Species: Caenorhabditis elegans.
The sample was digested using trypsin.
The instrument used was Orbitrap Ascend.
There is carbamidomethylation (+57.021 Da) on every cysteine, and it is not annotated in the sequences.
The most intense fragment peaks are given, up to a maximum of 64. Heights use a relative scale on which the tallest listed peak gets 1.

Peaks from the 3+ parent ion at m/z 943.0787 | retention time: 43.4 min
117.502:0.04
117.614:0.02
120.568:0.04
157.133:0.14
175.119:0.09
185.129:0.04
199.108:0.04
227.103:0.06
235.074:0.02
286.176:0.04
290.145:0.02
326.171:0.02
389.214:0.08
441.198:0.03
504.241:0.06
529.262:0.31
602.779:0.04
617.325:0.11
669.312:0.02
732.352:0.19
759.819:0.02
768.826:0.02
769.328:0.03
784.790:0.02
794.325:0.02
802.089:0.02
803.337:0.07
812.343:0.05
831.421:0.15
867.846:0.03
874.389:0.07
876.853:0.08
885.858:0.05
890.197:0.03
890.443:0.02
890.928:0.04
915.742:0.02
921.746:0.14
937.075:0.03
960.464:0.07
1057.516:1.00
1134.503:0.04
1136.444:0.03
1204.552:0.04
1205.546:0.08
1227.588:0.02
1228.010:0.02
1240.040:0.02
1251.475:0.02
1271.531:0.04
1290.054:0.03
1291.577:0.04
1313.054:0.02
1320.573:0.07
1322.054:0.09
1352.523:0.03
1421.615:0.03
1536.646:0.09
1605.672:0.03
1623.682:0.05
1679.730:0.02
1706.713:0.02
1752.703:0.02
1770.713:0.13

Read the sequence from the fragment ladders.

The precursor at m/z 943.0787, charge 3+, has a neutral mass of 2826.214 Da.

Starting from water plus a proton (19.018), the y series reads from the C-terminus:
y1 175.119: +156.101 = R
y2 290.145: +115.026 = D
y3 389.214: +99.069 = V
y4 504.241: +115.027 = D
y5 617.325: +113.084 = L/I
y6 732.352: +115.027 = D
y7 831.421: +99.069 = V
y8 960.464: +129.043 = E
y9 1057.516: +97.052 = P
y10 1204.552: +147.036 = M(+15.99)
y11 1291.577: +87.025 = S
From the last y ion to the whole peptide (MH+): 1535.64 = a stretch of undetermined residues

b series read N-terminus first; origin at a proton (1.007):
b2 185.129: +184.122 = a gap consistent with A + L/I
b3 286.176: +101.047 = T
b? 874.389: +588.213 = a stretch of undetermined residues
b? 1134.503: +260.114 = a gap consistent with L/I + M(+15.99), or P + Y
b? 1205.546: +71.043 = A
b? 1320.573: +115.027 = D
b? 1421.615: +101.042 = T
b? 1536.646: +115.031 = D
b? 1623.682: +87.036 = S
b? 1770.713: +147.031 = M(+15.99)

The steps fix [184.122 Da]T[588.213 Da][260.114 Da]ADTDSM[+15.9949]PEVDLDVDR, where a mass stands for residues that they leave open. L = Leu or Ile.

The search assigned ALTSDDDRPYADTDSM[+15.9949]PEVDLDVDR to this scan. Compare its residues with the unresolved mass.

184.122: AL, 184.121 by calculation
588.213: SDDDR, 588.214 by calculation
260.114: PY, 260.116 by calculation
Whole peptide: calculated 2826.214 Da, measured 2826.214.

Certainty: very high, 99%
Peaks accounted for: y9 = 1057.516, y9++ = 529.262, y6 = 732.352, y7 = 831.421, parent-CH4SO+++ = 921.746, a2 = 157.133, b16 = 1770.713, y5 = 617.325, b14 = 1536.646, y23++ = 1322.054, y1 = 175.119, b16-H2O++ = 876.853, y3 = 389.214, b11 = 1205.546, b12 = 1320.573, b8 = 874.389, b15-H2O++ = 803.337, y8 = 960.464, PE internal = 227.103, y4 = 504.241, b16++ = 885.858, b15 = 1623.682, b15++ = 812.343, b10 = 1134.503, b2 = 185.129, y22++ = 1271.531, y10++ = 602.779, y10 = 1204.552, y11 = 1291.577, PE-CO internal = 199.108, b3 = 286.176, b13 = 1421.615, y23-CH4SO++ = 1290.054, parent-H2O+++ = 937.075, b14++ 13C = 769.328, b15-H2O = 1605.672, PEVD internal = 441.198, PEV internal = 326.171, b16-CH4SO = 1706.713, b14-H2O++ = 759.819, y2 = 290.145, b14++ = 768.826, y21++ = 1228.010, b16-H2O = 1752.703, y23-H2O++ = 1313.054, y11-CH4SO = 1227.588, SM[+15.9949] internal = 235.074, PEVDLD internal = 669.312